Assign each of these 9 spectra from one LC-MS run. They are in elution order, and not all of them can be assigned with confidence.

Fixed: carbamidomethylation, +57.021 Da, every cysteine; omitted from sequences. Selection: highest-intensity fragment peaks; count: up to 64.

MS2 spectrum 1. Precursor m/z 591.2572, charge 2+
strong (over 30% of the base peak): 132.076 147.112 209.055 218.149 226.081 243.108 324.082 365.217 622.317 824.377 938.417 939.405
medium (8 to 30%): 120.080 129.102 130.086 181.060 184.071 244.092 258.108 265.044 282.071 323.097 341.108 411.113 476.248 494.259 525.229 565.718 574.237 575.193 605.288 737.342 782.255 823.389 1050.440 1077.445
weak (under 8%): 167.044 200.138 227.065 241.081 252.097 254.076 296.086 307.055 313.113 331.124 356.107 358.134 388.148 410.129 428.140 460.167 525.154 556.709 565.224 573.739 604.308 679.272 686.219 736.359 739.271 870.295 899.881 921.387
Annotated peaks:
147.112: y1 +K
218.149: y2 +A
365.217: y3 +F
494.259: y4 +E
622.317: y5 +Q
737.342: y6 +N(deam)
824.377: y7 +S
939.405: y8 +D
243.108: b2 +NQ
358.134: b3 +D
129.102: y1-H2O
130.086: y1-NH3
200.138: y2-H2O
476.248: y4-H2O
604.308: y5-H2O
605.288: y5-NH3
921.387: y8-H2O
1050.440: y9-NH3
525.229: y9-H2O^2
226.081: b2-NH3
341.108: b3-NH3
428.140: b4-NH3
244.092: internal QD
258.108: internal QE
313.113: internal QDS-H2O
331.124: internal QDS
460.167: internal SN(deam)QE
120.080: immonium F
Top hit: NQDSN(deam)QEFAK (very likely, 95%)
Formula: C48H72N14O21; Theoretical neutral mass: 1180.4996 Da; Mass error: +0.2 ppm; Order not fixed by the main ion series: N1-Q2

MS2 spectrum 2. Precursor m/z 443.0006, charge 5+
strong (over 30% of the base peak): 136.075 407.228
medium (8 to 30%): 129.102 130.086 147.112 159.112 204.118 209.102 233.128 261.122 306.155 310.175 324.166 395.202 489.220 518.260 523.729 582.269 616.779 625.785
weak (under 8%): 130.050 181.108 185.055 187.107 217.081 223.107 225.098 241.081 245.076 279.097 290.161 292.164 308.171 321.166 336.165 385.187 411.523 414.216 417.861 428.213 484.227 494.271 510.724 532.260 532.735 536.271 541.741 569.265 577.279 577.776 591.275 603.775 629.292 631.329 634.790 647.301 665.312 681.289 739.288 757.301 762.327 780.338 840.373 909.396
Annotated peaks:
147.112: y1 +K
310.175: y2 +Y
407.228: y3 +P
204.118: y3^2
536.271: y4 +E
665.312: y5 +E
780.338: y6 +D
187.107: b2 +SV
324.166: b3 +H
395.202: b4 +A
494.271: b5 +V
631.329: b6 +H
428.213: b8^2 +SH
591.275: b12^2
634.790: b13^2 +S
129.102: y1-H2O
130.086: y1-NH3
292.164: y2-H2O
518.260: y4-H2O
647.301: y5-H2O
762.327: y6-H2O
306.155: b3-H2O
582.269: b12-H2O^2
625.785: b13-H2O^2
159.112: a2
181.108: internal HA-CO
209.102: internal HA
217.081: internal DE-CO
225.098: internal HS
233.128: internal PY-CO
245.076: internal DE
261.122: internal PY
279.097: internal YD
308.171: internal VHA
136.075: immonium Y
Top hit: SVHAVHSHAD(-h2o)GTSYDEEPYK (likely, 70%) or SVHAVHSHADGT(-h2o)SYDEEPYK (long shot, 15%) or anything else (long shot, 15%)

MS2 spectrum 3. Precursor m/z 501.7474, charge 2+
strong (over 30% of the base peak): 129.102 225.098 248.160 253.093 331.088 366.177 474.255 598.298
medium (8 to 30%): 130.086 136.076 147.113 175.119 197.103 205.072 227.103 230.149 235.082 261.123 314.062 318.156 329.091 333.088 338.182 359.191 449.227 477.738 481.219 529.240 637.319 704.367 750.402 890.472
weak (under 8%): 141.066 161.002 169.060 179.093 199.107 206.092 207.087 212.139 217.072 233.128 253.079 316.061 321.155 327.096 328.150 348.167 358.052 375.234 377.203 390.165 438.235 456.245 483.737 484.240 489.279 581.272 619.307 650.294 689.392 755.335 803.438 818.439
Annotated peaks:
147.113: y1 +K
248.160: y2 +T
377.203: y3 +E
474.255: y4 +P
637.319: y5 +Y
750.402: y6 +L
253.093: b2 +(fo)-SH
366.177: b3 +L
529.240: b4 +Y
755.335: b6 +PE
129.102: y1-H2O
130.086: y1-NH3
230.149: y2-H2O
359.191: y3-H2O
456.245: y4-H2O
619.307: y5-H2O
235.082: b2-H2O
348.167: b3-H2O
225.098: a2
338.182: a3
199.107: internal PE-CO
227.103: internal PE
233.128: internal YP-CO
261.123: internal YP
328.150: internal PET
390.165: internal YPE
136.076: immonium Y
Top hit: (fo)-SHLYPETK (very likely, 85%) or anything else (long shot, 15%)
Formula: C45H67N11O15; Theoretical neutral mass: 1001.4818 Da; Mass error: -1.6 ppm; Order not fixed by the main ion series: S1-H2

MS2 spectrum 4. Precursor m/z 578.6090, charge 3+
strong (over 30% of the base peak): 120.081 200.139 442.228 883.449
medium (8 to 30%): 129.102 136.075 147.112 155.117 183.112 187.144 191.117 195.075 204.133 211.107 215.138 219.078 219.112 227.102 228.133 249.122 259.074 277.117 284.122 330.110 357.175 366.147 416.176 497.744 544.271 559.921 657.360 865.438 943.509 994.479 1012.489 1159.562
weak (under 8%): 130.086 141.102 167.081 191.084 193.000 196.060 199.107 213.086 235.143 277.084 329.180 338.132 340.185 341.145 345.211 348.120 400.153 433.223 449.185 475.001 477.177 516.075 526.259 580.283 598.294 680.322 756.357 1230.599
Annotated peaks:
147.112: y1 +K
204.133: y2 +G
416.176: y4 +DN(-nh3)
544.271: y5 +K
657.360: y6 +I
329.180: y6^2
883.449: y8 +PE
442.228: y8^2
1012.489: y9 +E
1159.562: y10 +F
580.283: y10^2
1230.599: y11 +A
228.133: b2 +NL
357.175: b3 +E
129.102: y1-H2O
130.086: y1-NH3
284.122: y3-NH3
526.259: y5-H2O
865.438: y8-H2O
433.223: y8-H2O^2
994.479: y9-H2O
497.744: y9-H2O^2
211.107: b2-NH3
200.139: a2
191.084: internal M(ox)A-CO
191.117: internal AF-CO
199.107: internal EP-CO
219.078: internal M(ox)A
219.112: internal AF
227.102: internal EP
249.122: internal FE-CO
259.074: internal EM(ox)-H2O
277.084: internal EM(ox)
277.117: internal FE
330.110: internal EM(ox)A-H2O
340.185: internal PEI
341.145: internal KDN(-nh3)
348.120: internal EM(ox)A
366.147: internal M(ox)AF
680.322: internal PEIKDN(-nh3)
120.081: immonium F
Top hit: NLEM(ox)AFEPEIKDN(-nh3)GK (likely, 75%) or anything else (long shot, 25%)

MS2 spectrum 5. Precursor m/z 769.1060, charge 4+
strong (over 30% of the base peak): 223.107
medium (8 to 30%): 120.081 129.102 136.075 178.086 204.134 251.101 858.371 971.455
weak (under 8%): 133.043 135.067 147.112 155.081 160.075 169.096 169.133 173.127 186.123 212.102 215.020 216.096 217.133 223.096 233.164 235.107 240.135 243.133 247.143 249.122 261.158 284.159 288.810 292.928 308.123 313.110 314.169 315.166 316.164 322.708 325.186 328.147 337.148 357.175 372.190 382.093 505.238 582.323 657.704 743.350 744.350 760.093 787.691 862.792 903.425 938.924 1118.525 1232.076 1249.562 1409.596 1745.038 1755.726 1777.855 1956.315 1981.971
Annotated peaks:
147.112: y1 +K
204.134: y2 +G
505.238: y4 +WD
743.350: y6 +TH
858.371: y7 +D
971.455: y8 +L
1118.525: y9 +F
1249.562: y10 +M
1409.596: y11 +C
787.691: y20^3
251.101: b2 +SY
308.123: b3 +G
129.102: y1-H2O
186.123: y2-H2O
223.107: a2
155.081: internal GP
212.102: internal GGP
216.096: internal TN
233.164: internal FL-CO
249.122: internal FT
261.158: internal FL
325.186: internal PVQ
120.081: immonium F
133.043: immonium C(cam)
136.075: immonium Y
744.350: y6 13C
Top hit: SYGGPFTNNEKPVQAACMFLDTHWDGK picked at isotope +3 (very likely, 85%) or anything else (long shot, 15%)
Formula: C136H196N36O42S2; Theoretical neutral mass: 3069.3749 Da; Order not fixed by the main ion series: S1-Y2, G4-T7, N8-A16, T22-H23, W24-D25

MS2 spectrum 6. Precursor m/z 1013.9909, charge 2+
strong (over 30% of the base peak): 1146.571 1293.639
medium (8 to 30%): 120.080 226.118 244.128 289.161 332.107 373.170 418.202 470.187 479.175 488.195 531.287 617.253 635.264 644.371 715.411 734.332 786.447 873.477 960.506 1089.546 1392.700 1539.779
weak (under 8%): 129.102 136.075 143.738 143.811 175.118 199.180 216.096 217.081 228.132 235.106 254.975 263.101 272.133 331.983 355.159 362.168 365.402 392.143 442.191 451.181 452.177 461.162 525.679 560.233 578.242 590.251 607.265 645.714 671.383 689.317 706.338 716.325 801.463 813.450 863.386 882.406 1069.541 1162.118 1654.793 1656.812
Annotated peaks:
175.118: y1 +R
289.161: y2 +N
418.202: y3 +E
531.287: y4 +L
644.371: y5 +L
715.411: y6 +A
786.447: y7 +A
873.477: y8 +S
960.506: y9 +S
1089.546: y10 +E
1146.571: y11 +G
1293.639: y12 +F
1392.700: y13 +V
1539.779: y14 +F
1654.793: y15 +D
244.128: b2 +(fo)-KS
373.170: b3 +E
488.195: b4 +D
635.264: b5 +F
734.332: b6 +V
272.133: y2-NH3
226.118: b2-H2O
355.159: b3-H2O
470.187: b4-H2O
617.253: b5-H2O
716.325: b6-H2O
863.386: b7-H2O
129.102: a1
706.338: a6
217.081: internal SE
235.106: internal DF-CO
263.101: internal DF
332.107: internal SED
362.168: internal DFV
392.143: internal EDF
479.175: internal SEDF
120.080: immonium F
Top hit: (fo)-KSEDFVFGESSAALLENR (likely, 70%) or K(fo)SEDFVFGESSAALLENR (long shot, 15%)

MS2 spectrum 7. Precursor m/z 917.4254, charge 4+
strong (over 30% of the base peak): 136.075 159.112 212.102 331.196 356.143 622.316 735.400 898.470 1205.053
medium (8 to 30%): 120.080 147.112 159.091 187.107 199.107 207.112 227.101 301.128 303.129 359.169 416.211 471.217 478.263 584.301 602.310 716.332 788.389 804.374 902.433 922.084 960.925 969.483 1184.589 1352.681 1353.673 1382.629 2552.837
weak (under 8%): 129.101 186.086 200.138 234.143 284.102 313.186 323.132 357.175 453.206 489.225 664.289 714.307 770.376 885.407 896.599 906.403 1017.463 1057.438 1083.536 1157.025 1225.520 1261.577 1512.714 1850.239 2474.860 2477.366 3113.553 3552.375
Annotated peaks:
147.112: y1 +K
234.143: y2 +S
331.196: y3 +P
478.263: y4 +F
622.316: y6 +GS
735.400: y7 +L
898.470: y8 +Y
1083.536: y10 +GQ
1184.589: y11 +T
1352.681: y13 +PA
1512.714: y14 +C
1205.053: y21^2
1382.629: y24^2 +PEE
922.084: y24^3
187.107: b2 +SV
489.225: b5 +STN
602.310: b6 +I
788.389: b7 +W
902.433: b8 +N
129.101: y1-H2O
313.186: y3-H2O
960.925: y17-NH3^2
1017.463: y18-NH3^2
357.175: b4-H2O
471.217: b5-H2O
584.301: b6-H2O
770.376: b7-H2O
885.407: b8-NH3
159.112: a2
186.086: internal GQ
199.107: internal PE-CO
212.102: internal NP
227.101: internal PE
301.128: internal WN
303.129: internal STN
356.143: internal PEE
359.169: internal PNF
416.211: internal STNI
714.307: internal PEEPNF
120.080: immonium F
136.075: immonium Y
159.091: immonium W
1353.673: y13 13C
Top hit: SVSTNIWNPEEPNFIQCHCPATGQYLGSFPSK picked at isotope +1 (near certain, 99%)
Formula: C162H237N43O51S2; Theoretical neutral mass: 3664.6715 Da; Order not fixed by the main ion series: S1-V2, S3-N5, P9-E11, P12-H18, P20-A21, G23-Q24, G27-S28

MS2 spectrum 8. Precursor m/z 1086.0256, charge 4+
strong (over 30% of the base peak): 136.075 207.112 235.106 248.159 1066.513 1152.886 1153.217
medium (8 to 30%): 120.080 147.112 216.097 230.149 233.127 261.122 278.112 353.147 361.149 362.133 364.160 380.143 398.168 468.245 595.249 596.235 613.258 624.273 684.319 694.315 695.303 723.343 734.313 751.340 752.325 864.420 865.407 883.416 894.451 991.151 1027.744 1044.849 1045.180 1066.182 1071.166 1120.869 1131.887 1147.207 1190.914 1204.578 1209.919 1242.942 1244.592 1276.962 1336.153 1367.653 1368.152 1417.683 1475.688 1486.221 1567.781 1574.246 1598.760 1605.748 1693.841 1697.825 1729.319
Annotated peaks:
147.112: y1 +K
248.159: y2 +T
684.319: y6
894.451: y8 +PL
1693.841: y14
1368.152: y23^2
1417.683: y24^2 +V
1486.221: y25^2 +H
991.151: y25^3
1066.513: y27^3 +PE
1120.869: y28^3 +Y
1729.319: y29^2 +P
1153.217: y29^3
1190.914: y30^3 +I
1209.919: y31^3 +G
1242.942: y32^3 +V
235.106: b2 +SF
398.168: b3 +Y
613.258: b5 +NT
230.149: y2-H2O
1336.153: y23-CH4SO^2
595.249: b5-H2O
596.235: b5-NH3
694.315: b6-H2O
695.303: b6-NH3
751.340: b7-H2O
752.325: b7-NH3
864.420: b8-H2O
865.407: b8-NH3
207.112: a2
216.097: internal NT
233.127: internal PY-CO
261.122: internal PY
278.112: internal YN
362.133: internal YDT-H2O
364.160: internal PEH
380.143: internal YDT
624.273: internal PYPEH
723.343: internal PYPEHV
120.080: immonium F
136.075: immonium Y
Top hit: SFYNTVGIPYPEHVGM(ox)SEEQ(deam)HLLWETNRLPLSAYDTK picked at isotope +2 (toss-up, 45%) or SFYNTVGIPYPEHVGM(ox)SEEQHLLWETN(deam)RLPLSAYDTK picked at isotope +2 (long shot, 25%) or SFYNTVGIPYPEHVGM(ox)SEEQHLLWETNRLPLSAYDTK picked at isotope +3 (long shot, 20%)

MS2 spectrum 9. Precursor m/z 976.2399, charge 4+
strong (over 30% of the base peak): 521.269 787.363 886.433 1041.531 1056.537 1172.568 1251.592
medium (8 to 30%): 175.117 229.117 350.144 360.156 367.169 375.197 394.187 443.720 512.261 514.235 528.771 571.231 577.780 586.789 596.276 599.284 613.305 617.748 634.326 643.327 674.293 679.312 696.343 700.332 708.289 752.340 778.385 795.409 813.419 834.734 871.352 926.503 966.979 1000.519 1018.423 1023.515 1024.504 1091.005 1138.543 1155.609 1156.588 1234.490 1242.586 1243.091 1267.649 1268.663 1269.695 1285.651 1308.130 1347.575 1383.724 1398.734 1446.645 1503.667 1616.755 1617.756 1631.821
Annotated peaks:
175.117: y1 +R
375.197: y3 +AE
599.284: y5 +SH
700.332: y6 +T
787.363: y7 +S
394.187: y7^2
886.433: y8 +V
443.720: y8^2
1056.537: y10 +GL
528.771: y10^2
1155.609: y11 +V
1383.724: y13 +DL
1631.821: y15 +FT
1138.543: y21^2
1251.592: y23^2 +PE
834.734: y23^3
1308.130: y24^2 +L
367.169: b3 +QTH
514.235: b4 +F
613.305: b5 +V
813.419: b7 +TV
926.503: b8 +L
1041.531: b9 +D
521.269: b9^2
1172.568: b10 +M
586.789: b10^2
1285.651: b11 +L
643.327: b11^2
1398.734: b12 +L
350.144: b3-NH3
596.276: b5-NH3
696.343: b6-H2O
795.409: b7-H2O
1023.515: b9-H2O
1024.504: b9-NH3
577.780: b10-H2O^2
1267.649: b11-H2O
634.326: b11-H2O^2
229.117: internal LD
360.156: internal LDM
571.231: internal PEGATD
1268.663: b11-H2O 13C
Top hit: QTHFVTVLDMLLPEGATDHYFTDLVGLVSTSHAER picked at isotope +2 (near certain, 99%)
Formula: C174H267N45O55S; Theoretical neutral mass: 3898.9200 Da; Order not fixed by the main ion series: Q1-H3, T6-V7, P13-E14, G15-Y20, F21-T22, D23-L24, G26-L27, S31-H32, A33-E34

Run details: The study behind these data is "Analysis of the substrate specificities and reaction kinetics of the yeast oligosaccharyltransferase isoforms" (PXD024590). The sample was sourced from Saccharomyces cerevisiae. The study compares the two isoforms of the yeast oligosaccharyltransferase complex, containing either Ost3p or Ost6p, purified from engineered strains that express only one isoform. Mass spectrometry of the purified complexes measured glycosylation site occupancy (after EndoH treatment) and site-specific glycan profiles on the complex glycoproteins Stt3p, Wbp1p and Ost1p. Kinetic assays with synthetic peptides and lipid-linked oligosaccharides were done separately by UPLC. Recorded for this sample: strain: BY4742 derivative; material: purified oligosaccharyltransferase complex; genotype: OST3 complex only (ost6 deletion, OST3 overexpression, OST4-1D4 tag); extract: tryptic peptides, EndoH deglycosylated. The digestion used trypsin. For these measurements the instrument was Q Exactive and fragmentation was done by HCD.